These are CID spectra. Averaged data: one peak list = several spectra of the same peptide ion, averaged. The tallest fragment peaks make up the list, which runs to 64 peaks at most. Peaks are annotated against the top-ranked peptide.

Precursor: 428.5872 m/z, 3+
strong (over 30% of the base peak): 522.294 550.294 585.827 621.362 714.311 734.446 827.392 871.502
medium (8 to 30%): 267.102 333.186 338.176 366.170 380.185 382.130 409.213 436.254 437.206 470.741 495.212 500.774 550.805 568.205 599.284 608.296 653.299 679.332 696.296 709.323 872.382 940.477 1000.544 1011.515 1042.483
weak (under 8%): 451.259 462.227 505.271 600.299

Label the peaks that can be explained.
internal EH = 267.102, y2 = 338.176, internal VEH = 366.170, internal EHL = 380.185, y3 = 409.213, y7++ = 436.254, internal AVEH = 437.206, y8++ = 500.774, y4-NH3 = 505.271, y4 = 522.294, b5 = 550.294, y10++ = 585.827, y5 = 621.362, y6 = 734.446, y7 = 871.502, y8 = 1000.544

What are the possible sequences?
LAVEHLVLAYR (prob. 0.99)

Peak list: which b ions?
b5.

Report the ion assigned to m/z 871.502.
m/z 871.502 is due to y7, that is, the last 7 residues (HLVLAYR), charge 1+.

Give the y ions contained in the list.
y2, y3, y4, y5, y6, y7, y8 and y10.